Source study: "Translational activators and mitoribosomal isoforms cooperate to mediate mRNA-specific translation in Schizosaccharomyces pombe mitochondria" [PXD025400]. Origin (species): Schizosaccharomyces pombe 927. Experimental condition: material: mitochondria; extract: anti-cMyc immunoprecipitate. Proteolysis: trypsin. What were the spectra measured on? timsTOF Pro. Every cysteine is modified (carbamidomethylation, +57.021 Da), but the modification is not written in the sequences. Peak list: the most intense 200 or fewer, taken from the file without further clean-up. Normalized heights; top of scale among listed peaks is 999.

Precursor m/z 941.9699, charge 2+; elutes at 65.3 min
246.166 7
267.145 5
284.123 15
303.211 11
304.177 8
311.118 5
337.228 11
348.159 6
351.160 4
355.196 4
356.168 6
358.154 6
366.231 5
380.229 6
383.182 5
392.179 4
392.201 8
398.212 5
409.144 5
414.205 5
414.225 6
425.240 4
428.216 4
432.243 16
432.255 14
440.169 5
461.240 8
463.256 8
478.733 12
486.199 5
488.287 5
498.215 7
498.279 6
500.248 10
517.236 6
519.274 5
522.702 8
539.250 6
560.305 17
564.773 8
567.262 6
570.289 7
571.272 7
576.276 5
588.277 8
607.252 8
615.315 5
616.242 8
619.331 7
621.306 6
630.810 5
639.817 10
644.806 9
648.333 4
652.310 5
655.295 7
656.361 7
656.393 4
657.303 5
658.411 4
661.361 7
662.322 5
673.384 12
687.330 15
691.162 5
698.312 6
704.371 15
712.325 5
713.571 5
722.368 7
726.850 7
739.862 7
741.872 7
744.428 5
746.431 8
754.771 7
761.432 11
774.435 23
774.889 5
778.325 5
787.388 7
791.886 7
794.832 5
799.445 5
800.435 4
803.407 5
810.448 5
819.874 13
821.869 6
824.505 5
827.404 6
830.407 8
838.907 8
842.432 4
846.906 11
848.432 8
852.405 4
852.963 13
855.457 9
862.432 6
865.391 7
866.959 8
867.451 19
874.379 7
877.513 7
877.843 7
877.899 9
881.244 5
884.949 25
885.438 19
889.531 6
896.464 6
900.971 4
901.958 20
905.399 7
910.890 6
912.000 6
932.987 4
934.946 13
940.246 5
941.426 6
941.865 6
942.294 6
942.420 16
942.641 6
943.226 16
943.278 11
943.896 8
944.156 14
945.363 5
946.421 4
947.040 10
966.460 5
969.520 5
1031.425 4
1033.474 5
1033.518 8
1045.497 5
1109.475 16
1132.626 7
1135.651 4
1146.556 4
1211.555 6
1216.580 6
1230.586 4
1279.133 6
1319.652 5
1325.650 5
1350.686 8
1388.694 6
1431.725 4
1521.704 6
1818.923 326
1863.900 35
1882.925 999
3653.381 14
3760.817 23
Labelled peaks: y4 432.24; y5 560.31; y6 673.38; y7 774.44; y12(2+) 741.87; b6 704.37; b9 1109.48; b11(2+) 662.32; y6-NH3 656.36; b3-H2O 284.12; b9-CH4SO 1045.50; precursor 1882.93
Candidate peptides:
  DVSVFRM[Oxidation]EETLQEGVK: 90%
Mods: oxidation on M7
Chemical formula: C80H131N21O29S
Calculated monoisotopic mass: 1881.9142 Da
Explained intensity: 45%
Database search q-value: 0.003
Organism: Schizosaccharomyces pombe
Order taken from the database: D1-V4, F5-R6, M7-E9, E13-K16